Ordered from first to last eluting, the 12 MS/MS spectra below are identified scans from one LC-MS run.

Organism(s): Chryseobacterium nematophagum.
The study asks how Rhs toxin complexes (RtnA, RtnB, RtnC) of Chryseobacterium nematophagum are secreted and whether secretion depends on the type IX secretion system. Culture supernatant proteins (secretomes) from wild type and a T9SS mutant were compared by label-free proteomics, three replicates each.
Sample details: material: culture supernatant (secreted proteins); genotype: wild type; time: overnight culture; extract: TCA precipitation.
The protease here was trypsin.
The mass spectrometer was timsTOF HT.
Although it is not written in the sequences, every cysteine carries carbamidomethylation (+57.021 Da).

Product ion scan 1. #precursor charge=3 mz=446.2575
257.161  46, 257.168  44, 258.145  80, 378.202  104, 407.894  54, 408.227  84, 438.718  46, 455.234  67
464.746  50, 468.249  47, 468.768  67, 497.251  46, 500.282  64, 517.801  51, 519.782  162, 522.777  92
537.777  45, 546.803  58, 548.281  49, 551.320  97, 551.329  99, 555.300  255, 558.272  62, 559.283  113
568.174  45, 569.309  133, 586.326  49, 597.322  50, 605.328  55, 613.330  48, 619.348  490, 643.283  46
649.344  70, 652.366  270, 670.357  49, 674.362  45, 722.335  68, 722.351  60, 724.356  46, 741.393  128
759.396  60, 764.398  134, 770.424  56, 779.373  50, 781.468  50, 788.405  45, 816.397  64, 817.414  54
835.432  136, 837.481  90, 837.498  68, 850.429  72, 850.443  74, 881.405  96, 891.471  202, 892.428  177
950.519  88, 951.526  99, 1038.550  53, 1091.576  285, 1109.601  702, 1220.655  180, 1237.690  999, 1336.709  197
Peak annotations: 551.32 y4, 652.37 y5, 837.48 y7, 951.53 y8, 1038.55 y9, 519.78 y9^2+, 1109.60 y10, 555.30 y10^2+, 1237.69 y11, 619.35 y11^2+, 500.28 b5, 257.16 y2-H2O, 258.15 y2-NH3, 1091.58 y10-H2O, 1220.66 y11-NH3, 378.20 int. TYI
Best hit: VKASNGKTYIQK
Posterior probability: 99%
Modifications: none | Monoisotopic mass: 1335.7510 Da | Source protein: T9SS C-terminal target domain-containing protein (D1632_14900, A0A3M7L9F9)

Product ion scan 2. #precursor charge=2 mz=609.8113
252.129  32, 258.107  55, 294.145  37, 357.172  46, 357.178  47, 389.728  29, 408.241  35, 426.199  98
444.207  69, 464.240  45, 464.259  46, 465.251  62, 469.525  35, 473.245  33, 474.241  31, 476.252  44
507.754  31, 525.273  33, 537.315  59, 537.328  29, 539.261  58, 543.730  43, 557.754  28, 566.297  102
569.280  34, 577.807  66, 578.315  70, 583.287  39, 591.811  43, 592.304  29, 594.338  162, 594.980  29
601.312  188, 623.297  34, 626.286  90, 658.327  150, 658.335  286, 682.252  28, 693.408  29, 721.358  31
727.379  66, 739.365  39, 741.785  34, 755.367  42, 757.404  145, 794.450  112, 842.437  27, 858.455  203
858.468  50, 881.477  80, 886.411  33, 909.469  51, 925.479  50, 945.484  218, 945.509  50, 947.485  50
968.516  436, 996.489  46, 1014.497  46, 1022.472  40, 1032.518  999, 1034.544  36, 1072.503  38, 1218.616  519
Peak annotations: 294.15 y2, 464.26 y4, 601.31 y5, 658.34 y6, 757.40 y7, 858.46 y8, 945.48 y9, 473.25 y9^2+, 1032.52 y10, 566.30 y11^2+, 755.37 b8, 925.48 b10, 1072.50 b11, 537.32 y5-CH4SO, 594.34 y6-CH4SO, 693.41 y7-CH4SO, 794.45 y8-CH4SO, 464.24 y9-H2O^2+, 968.52 y10-CH4SO, 1014.50 y10-H2O, 507.75 y10-H2O^2+, 444.21 b5-H2O, 727.38 a8, 1218.62 precursor
Best hit: SVSSTVGHGLM[Oxidation]K
Posterior probability: 99%
Modifications: oxidation on M11 | Monoisotopic mass: 1217.6074 Da

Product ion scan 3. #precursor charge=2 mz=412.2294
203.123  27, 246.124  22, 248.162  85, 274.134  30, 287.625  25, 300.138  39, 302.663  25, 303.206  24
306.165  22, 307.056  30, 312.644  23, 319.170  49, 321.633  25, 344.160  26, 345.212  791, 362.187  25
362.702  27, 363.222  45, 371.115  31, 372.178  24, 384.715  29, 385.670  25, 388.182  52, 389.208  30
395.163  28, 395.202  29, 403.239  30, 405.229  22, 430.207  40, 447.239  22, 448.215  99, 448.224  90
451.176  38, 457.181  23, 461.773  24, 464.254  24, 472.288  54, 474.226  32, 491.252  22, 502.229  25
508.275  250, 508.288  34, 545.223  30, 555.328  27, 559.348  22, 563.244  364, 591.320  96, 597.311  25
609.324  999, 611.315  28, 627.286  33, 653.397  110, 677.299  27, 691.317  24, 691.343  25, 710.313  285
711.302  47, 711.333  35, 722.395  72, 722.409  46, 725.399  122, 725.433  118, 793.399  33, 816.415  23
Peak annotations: 248.16 y2, 345.21 y3, 508.28 y4, 609.32 y5, 722.41 y6, 491.25 y4-NH3, 246.12 y4-NH3^2+, 591.32 y5-H2O
Best hit: TITYPTK
Posterior probability: 99%
Modifications: none | Monoisotopic mass: 822.4487 Da

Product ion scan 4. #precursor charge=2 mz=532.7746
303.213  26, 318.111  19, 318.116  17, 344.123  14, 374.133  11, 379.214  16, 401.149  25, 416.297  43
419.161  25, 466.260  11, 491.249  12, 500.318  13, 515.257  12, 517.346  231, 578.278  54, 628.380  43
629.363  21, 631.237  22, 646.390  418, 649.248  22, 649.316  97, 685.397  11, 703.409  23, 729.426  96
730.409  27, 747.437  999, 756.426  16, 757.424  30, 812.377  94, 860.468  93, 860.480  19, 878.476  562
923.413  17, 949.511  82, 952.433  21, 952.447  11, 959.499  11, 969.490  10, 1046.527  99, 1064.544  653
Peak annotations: 303.21 y2, 416.30 y3, 517.35 y4, 646.39 y5, 747.44 y6, 878.48 y7, 949.51 y8, 318.11 b3, 419.16 b4, 649.25 b6, 500.32 y4-NH3, 628.38 y5-H2O, 629.36 y5-NH3, 729.43 y6-H2O, 730.41 y6-NH3, 860.47 y7-H2O, 466.26 y8-H2O^2+, 401.15 b4-H2O, 631.24 b6-H2O, 1064.54 precursor
Best hit: DAMTETLKR
Posterior probability: 99%
Modifications: none | Monoisotopic mass: 1063.5332 Da

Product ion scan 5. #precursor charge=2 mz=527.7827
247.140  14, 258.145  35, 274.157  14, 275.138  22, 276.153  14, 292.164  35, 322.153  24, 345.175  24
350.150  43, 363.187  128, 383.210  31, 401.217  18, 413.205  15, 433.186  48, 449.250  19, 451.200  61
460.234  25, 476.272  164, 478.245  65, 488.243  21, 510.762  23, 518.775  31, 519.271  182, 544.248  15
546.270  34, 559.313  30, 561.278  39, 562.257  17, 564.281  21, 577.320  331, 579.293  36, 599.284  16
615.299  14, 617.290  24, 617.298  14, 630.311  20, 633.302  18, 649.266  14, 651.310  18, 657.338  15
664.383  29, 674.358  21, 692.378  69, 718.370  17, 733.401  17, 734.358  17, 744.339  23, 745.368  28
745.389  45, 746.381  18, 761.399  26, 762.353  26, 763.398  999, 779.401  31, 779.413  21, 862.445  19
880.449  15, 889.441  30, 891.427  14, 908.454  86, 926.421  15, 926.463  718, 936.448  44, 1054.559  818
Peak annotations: 276.15 y2, 363.19 y3, 476.27 y4, 577.32 y5, 763.40 y6, 926.46 y7, 292.16 b2, 478.25 b3, 579.29 b4, 692.38 b5, 779.41 b6, 908.45 b7, 258.15 y2-H2O, 345.18 y3-H2O, 559.31 y5-H2O, 745.39 y6-H2O, 274.16 b2-H2O, 275.14 b2-NH3, 460.23 b3-H2O, 561.28 b4-H2O, 761.40 b6-H2O, 891.43 b7-NH3, 664.38 a5, 518.78 precursor-H2O^2+, 519.27 precursor-NH3^2+, 1054.56 precursor, 322.15 int. YW-CO, 350.15 int. YW, 383.21 int. WTL-H2O, 401.22 int. WTL, 433.19 int. YWT-H2O, 451.20 int. YWT, 564.28 int. YWTL
Best hit: KYWTLSEK
Posterior probability: 99%
Modifications: none | Monoisotopic mass: 1053.5495 Da

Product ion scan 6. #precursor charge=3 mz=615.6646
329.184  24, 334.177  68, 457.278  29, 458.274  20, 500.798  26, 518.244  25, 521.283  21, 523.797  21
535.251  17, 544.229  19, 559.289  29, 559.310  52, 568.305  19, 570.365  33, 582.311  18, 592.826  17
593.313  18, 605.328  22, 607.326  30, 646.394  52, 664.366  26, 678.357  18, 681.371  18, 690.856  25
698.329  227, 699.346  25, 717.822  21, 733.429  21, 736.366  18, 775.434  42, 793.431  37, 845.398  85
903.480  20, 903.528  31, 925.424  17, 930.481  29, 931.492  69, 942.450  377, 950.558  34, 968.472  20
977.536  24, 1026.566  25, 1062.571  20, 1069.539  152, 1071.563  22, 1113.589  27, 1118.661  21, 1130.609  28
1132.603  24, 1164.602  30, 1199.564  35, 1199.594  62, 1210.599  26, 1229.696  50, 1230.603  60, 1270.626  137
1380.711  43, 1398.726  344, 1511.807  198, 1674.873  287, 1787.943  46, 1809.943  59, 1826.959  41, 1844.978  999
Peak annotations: 698.33 y5, 845.40 y6, 942.45 y7, 1199.59 y9, 1270.63 y10, 1398.73 y11, 1511.81 y12, 1674.87 y13, 1787.94 y14, 334.18 b3, 646.39 b6, 775.43 b7, 903.53 b8, 500.80 b9^2+, 518.24 y4-NH3, 925.42 y7-NH3, 1380.71 y11-H2O, 690.86 y11-H2O^2+, 1844.98 precursor, 329.18 int. KAE, 457.28 int. KAEK
Best hit: GLYLKAEKPFYCSLR
Posterior probability: 99%
Modifications: only the fixed ones | Monoisotopic mass: 1843.9655 Da

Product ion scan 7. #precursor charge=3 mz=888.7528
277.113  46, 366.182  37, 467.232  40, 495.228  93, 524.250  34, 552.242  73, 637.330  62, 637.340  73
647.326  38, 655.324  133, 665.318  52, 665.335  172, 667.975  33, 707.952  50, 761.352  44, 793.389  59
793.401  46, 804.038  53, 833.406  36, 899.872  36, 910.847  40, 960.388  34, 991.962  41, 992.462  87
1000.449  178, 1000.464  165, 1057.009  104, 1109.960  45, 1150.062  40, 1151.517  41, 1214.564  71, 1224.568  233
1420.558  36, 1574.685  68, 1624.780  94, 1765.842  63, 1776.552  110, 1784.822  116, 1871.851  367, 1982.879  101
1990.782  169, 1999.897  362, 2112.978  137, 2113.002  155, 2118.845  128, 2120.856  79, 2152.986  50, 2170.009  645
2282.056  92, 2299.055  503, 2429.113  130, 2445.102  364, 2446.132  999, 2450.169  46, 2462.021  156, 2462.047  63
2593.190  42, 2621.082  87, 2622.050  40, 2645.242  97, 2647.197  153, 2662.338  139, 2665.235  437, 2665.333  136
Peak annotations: 1624.78 y14, 1784.82 y15, 1871.85 y16, 1999.90 y17, 1000.45 y17^2+, 2112.98 y18, 1057.01 y18^2+, 2170.01 y19, 2299.06 y20, 2446.13 y21, 2593.19 y22, 366.18 b3, 495.23 b4, 552.24 b5, 665.34 b6, 793.39 b7, 1982.88 y17-NH3, 2152.99 y19-NH3, 2282.06 y20-NH3, 2429.11 y21-NH3, 1214.56 y21-H2O^2+, 647.33 b6-H2O, 467.23 a4, 524.25 a5, 637.34 a6
Best hit: AFFEGLQSCYDANNSEESKNIIK
Posterior probability: 90%
Modifications: only the fixed ones | Monoisotopic mass: 2663.2173 Da | Source protein: Uncharacterized protein (D1632_12735, A0A3M7L8Y0)

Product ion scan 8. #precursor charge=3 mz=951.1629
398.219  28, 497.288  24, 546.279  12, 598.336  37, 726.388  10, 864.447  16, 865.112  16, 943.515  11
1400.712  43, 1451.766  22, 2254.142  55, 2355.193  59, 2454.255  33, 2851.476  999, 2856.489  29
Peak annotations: 546.28 y4, 943.52 y8, 1400.71 y12, 2254.14 y20, 2355.19 y21, 2454.26 y22, 864.45 y23^3+, 398.22 b3, 497.29 b4, 598.34 b5, 1451.77 b13, 726.39 b13^2+, 2851.48 precursor
Best hit: FIHVTPVNLSTNQPTMQGNIIHAYR
Posterior probability: 90%
Modifications: none | Monoisotopic mass: 2850.4599 Da | Source protein: T9SS C-terminal target domain-containing protein (D1632_03715, A0A3M7LG42)

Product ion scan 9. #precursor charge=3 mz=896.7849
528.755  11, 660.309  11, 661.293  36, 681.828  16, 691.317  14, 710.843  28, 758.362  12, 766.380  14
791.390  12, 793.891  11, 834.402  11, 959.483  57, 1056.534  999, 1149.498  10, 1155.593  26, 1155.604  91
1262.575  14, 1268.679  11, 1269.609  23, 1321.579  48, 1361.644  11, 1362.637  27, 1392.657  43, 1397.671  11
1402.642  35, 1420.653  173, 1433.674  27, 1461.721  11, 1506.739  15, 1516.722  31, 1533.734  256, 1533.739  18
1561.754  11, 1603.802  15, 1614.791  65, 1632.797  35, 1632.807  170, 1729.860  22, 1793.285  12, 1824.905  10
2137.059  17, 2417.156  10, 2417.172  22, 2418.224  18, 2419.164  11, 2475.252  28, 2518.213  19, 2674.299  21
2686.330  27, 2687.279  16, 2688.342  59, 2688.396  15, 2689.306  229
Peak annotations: 791.39 y7, 959.48 y9, 1056.53 y10, 1155.60 y11, 1268.68 y12, 2417.17 y22, 2518.21 y23, 1321.58 b12, 661.29 b12^2+, 1420.65 b13, 1533.73 b14, 1632.80 b15, 1729.86 b16, 1402.64 b13-H2O, 1516.72 b14-NH3, 758.36 b14-H2O^2+, 1614.79 b15-H2O, 1392.66 a13, 2688.34 precursor
Best hit: VATPVNWHDGEDVIVPPAVSTEEAR
Posterior probability: 90%
Modifications: none | Monoisotopic mass: 2687.3191 Da | Source protein: Peroxiredoxin (D1632_16730, A0A3M7L7N2)

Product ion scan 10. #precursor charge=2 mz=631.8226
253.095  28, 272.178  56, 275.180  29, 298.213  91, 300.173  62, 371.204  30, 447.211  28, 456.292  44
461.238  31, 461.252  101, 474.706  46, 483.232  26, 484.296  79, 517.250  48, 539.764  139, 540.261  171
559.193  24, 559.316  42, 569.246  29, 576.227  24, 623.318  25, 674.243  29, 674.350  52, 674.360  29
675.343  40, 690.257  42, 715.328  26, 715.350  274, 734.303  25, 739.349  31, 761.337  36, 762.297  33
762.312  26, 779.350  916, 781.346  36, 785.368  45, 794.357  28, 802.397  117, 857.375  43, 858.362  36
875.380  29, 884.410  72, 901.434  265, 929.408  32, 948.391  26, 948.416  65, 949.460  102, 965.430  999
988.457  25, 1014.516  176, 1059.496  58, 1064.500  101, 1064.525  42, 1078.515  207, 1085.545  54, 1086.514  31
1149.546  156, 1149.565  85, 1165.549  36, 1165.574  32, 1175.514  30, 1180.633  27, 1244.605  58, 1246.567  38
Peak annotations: 461.25 y4, 779.35 y7, 965.43 y8, 1078.52 y9, 539.76 y9^2+, 1149.55 y10, 298.21 b3, 484.30 b4, 802.40 b7, 988.46 b8, 1059.50 b9, 715.35 y7-CH4SO, 762.31 y7-NH3, 901.43 y8-CH4SO, 948.39 y8-NH3, 474.71 y8-NH3^2+, 1014.52 y9-CH4SO, 785.37 b7-NH3, 623.32 precursor-NH3^2+, 272.18 int. LW-CO, 300.17 int. LW, 540.26 y9^2+ 13C
Best hit: LALWM[Oxidation]GNWAGK
Posterior probability: 99%
Modifications: oxidation on M5 | Monoisotopic mass: 1261.6278 Da

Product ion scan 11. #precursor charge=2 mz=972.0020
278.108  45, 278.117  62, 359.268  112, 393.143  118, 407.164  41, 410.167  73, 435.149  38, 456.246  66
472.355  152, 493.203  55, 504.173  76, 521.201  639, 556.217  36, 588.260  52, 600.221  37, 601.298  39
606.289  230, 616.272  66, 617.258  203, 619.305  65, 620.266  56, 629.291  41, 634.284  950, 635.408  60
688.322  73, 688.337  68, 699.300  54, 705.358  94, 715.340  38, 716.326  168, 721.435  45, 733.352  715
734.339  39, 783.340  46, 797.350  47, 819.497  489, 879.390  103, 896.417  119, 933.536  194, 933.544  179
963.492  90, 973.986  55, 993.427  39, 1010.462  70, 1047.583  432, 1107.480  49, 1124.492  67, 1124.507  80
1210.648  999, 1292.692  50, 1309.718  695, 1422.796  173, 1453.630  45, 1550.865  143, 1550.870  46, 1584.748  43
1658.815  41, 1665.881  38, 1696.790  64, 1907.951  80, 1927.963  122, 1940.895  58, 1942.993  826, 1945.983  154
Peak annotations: 359.27 y3, 472.36 y4, 635.41 y5, 819.50 y7, 933.54 y8, 1047.58 y9, 1210.65 y10, 1309.72 y11, 1422.80 y12, 1550.87 y13, 1665.88 y14, 278.12 b2, 393.14 b3, 521.20 b4, 634.28 b5, 733.35 b6, 896.42 b7, 1010.46 b8, 1124.51 b9, 1584.75 b13, 1292.69 y11-NH3, 504.17 b4-NH3, 616.27 b5-H2O, 617.26 b5-NH3, 715.34 b6-H2O, 716.33 b6-NH3, 879.39 b7-NH3, 993.43 b8-NH3, 1107.48 b9-NH3, 1453.63 b12-H2O, 493.20 a4, 606.29 a5, 705.36 a6, 963.49 precursor-NH3^2+, 1942.99 precursor, 456.25 int. DQIV
Best hit: NYDQIVYNNPSYIIVK
Posterior probability: 99%
Modifications: none | Monoisotopic mass: 1941.9836 Da

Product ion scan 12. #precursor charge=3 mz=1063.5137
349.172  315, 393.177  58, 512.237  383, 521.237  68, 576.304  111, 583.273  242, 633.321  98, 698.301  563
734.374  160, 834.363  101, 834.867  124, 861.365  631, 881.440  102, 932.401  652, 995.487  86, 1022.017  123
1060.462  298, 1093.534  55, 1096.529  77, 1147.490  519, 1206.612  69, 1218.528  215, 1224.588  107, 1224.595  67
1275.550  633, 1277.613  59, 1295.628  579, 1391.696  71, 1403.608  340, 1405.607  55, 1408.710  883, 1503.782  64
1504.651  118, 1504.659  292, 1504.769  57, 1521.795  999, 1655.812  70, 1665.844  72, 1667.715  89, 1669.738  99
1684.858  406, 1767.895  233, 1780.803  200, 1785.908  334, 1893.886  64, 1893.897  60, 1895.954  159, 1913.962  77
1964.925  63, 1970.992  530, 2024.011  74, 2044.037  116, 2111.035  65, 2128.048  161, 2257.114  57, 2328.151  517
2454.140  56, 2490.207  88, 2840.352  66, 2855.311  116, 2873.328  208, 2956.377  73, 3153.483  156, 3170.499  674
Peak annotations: 349.17 y3, 512.24 y4, 583.27 y5, 698.30 y6, 861.37 y7, 932.40 y8, 1060.46 y9, 1147.49 y10, 1218.53 y11, 1275.55 y12, 1403.61 y13, 1504.65 y14, 1667.72 y15, 834.36 y15^2+, 1780.80 y16, 1893.89 y17, 1964.93 y18, 2873.33 y26, 576.30 b5, 633.32 b6, 734.37 b7, 881.44 b8, 995.49 b9, 1096.53 b10, 1224.59 b11, 1295.63 b12, 1408.71 b13, 1521.80 b14, 1684.86 b15, 1785.91 b16, 1913.96 b17, 1970.99 b18, 2257.11 b21, 2328.15 b22, 2840.35 b26, 2855.31 y26-H2O, 2956.38 y27-H2O, 1277.61 b12-H2O, 1391.70 b13-NH3, 1503.78 b14-H2O, 1504.77 b14-NH3, 1767.90 b16-H2O, 1895.95 b17-H2O, 2024.01 b19-H2O, 2111.04 b20-H2O, 393.18 int. YTQ, 834.87 y15^2+ 13C
Best hit: LTTPYGTFNTQAIIYTQGASQAYDAYDSK
Posterior probability: 99%
Modifications: none | Monoisotopic mass: 3187.4986 Da | Source protein: T9SS C-terminal target domain-containing protein (D1632_04965, A0A3M7LFJ5)